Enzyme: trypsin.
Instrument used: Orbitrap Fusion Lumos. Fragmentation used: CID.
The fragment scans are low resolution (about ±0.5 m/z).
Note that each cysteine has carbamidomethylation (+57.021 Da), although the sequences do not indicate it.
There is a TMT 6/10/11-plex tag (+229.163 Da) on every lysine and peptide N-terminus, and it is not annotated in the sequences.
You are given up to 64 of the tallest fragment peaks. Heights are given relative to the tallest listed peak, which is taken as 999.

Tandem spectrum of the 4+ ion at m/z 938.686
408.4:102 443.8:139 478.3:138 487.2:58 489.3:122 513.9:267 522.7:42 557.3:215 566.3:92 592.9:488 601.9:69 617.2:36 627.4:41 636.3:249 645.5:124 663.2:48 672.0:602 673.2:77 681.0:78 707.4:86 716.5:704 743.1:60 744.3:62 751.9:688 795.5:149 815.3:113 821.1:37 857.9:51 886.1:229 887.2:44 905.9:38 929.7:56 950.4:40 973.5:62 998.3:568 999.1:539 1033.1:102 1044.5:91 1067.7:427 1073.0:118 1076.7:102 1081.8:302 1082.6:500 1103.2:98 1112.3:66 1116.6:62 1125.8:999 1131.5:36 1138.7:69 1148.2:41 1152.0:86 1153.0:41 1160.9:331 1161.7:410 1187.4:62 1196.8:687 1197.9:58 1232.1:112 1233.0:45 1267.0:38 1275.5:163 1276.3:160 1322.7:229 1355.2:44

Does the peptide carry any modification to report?
Yes (phosphorylation on S18).

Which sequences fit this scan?
STAPSAAASASASAAASS[Phospho]PAGGGAEALELLEHCGVCR [0.95]

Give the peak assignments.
{"y21²⁺": 1125.8, "b15²⁺ or a6": 716.5, "b16²⁺": 751.9, "y23²⁺": 1196.8, "y19²⁺": 998.3, "y22²⁺": 1160.9, "y20²⁺": 1081.8, "y16²⁺": 886.1, "y25²⁺": 1275.5, "b17²⁺": 795.5, "b8²⁺": 443.8, "a5 or b13²⁺": 645.5, "b3": 489.3, "y20-H2O²⁺": 1073.0, "b7": 815.3, "y24²⁺": 1232.1, "y21-H3PO4²⁺": 1076.7, "b7²⁺": 408.4, "y20-H3PO4²⁺": 1033.1, "b11²⁺": 566.3, "b10": 1044.5, "y22-H2O²⁺": 1152.0, "b6": 744.3, "b9": 973.5, "y21-H2O²⁺": 1116.6, "b11": 1131.5}

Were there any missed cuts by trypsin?
No missed cleavages.

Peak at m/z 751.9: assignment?
m/z 751.9 represents b16²⁺, namely the first 16 residues (STAPSAAASASASAAA), charge 2+.